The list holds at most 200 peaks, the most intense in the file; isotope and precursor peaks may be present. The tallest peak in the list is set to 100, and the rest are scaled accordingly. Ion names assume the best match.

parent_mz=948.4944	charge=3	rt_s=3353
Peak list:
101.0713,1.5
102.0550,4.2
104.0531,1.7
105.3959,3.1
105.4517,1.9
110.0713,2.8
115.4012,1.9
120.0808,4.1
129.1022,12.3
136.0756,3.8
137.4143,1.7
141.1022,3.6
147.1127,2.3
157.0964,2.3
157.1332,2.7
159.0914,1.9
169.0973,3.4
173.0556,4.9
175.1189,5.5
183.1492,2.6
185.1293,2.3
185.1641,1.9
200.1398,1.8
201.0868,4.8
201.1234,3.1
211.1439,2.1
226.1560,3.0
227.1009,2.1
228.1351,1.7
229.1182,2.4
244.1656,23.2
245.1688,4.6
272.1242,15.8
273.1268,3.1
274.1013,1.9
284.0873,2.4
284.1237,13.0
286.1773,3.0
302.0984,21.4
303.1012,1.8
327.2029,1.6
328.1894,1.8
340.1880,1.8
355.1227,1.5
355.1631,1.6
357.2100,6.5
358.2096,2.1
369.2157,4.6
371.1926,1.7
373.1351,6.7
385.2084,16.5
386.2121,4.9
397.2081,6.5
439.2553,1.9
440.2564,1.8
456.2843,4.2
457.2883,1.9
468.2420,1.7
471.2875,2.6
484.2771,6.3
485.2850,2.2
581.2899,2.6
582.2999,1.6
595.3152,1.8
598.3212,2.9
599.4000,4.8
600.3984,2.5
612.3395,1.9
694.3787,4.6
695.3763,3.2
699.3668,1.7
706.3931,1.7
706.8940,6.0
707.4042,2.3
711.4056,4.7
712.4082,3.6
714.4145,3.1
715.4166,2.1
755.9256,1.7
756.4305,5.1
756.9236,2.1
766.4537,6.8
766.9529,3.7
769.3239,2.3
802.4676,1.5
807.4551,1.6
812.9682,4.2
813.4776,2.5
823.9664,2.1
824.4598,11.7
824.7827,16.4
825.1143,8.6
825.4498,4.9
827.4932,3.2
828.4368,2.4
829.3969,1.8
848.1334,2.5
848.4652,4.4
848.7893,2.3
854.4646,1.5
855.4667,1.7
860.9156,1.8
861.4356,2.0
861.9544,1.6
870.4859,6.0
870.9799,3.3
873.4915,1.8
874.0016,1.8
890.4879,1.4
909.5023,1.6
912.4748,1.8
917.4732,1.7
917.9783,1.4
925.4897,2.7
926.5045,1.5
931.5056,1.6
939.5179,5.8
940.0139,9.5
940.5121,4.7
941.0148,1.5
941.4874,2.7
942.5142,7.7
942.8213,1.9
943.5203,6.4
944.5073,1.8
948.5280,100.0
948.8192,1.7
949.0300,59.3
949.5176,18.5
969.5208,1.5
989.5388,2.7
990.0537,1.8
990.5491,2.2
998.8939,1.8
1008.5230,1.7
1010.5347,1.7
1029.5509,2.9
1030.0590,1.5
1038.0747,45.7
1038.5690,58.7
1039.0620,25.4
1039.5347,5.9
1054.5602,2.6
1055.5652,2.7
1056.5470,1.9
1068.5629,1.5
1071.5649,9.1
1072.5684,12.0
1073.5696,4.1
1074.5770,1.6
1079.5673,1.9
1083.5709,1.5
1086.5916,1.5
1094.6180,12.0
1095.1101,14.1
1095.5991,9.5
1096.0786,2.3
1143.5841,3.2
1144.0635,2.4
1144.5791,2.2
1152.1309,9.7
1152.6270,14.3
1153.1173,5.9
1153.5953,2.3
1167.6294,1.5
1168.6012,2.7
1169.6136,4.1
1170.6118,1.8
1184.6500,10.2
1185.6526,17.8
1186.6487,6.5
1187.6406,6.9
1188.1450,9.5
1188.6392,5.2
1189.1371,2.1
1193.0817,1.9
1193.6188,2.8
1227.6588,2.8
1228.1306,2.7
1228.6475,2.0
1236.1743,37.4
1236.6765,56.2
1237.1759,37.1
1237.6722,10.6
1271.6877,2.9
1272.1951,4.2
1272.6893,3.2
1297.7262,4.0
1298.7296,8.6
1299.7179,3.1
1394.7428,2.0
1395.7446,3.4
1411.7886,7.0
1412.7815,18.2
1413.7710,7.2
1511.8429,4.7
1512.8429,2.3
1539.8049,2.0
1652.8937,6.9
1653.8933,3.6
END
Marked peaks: 175.1189 y1 +R; 766.4537 y13^2; 823.9664 y14^2 +D; 873.4915 y15^2 +V; 989.5388 y17^2 +TM; 1038.0747 y18^2 +P; 1094.6180 y19^2 +L; 1152.1309 y20^2 +D; 1187.6406 y21^2 +A; 1236.1743 y22^2 +P; 1271.6877 y23^2 +A; 848.1334 y23^3; 173.0556 b2 +DG; 302.0984 b3 +E; 373.1351 b4 +A; 769.3239 b8; 200.1398 y3-NH3^2; 714.4145 y12-NH3^2; 1029.5509 y18-NH3^2; 1227.6588 y22-NH3^2; 284.0873 b3-H2O; 355.1227 b4-H2O; 274.1013 a3; 942.8213 parent-NH3^3; 284.1237 internal PAD; 355.1631 internal GEAP; 397.2081 internal PADL; 102.0550 immonium E; 104.0531 immonium M; 120.0808 immonium F; 303.1012 b3+i; 766.9529 y13^2+i; 848.4652 y23^3+i; 1030.0590 y18-NH3^2+i; 1038.5690 y18^2+i; 1039.0620 y18^2+2i; 1095.1101 y19^2+i; 1152.6270 y20^2+i; 1188.1450 y21^2+i; 1188.6392 y21^2+2i; 1189.1371 y21^2+3i; 1236.6765 y22^2+i; 1237.1759 y22^2+2i; 1237.6722 y22^2+3i; 1272.1951 y23^2+i; 1272.6893 y23^2+2i
Ranked matches:
- DGEAPADLPTMVDSFERELIVAALKR: 0.90
Precursor mass error: +2.8 ppm | Bond coverage: 12 of 25 | Taxon: Akkermansia muciniphila

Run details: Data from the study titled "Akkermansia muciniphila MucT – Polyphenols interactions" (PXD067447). Derived from Akkermansia muciniphila ATCC BAA-835. Digestion enzyme: trypsin. The instrument in this experiment was Orbitrap Exploris 480; ions were fragmented by HCD.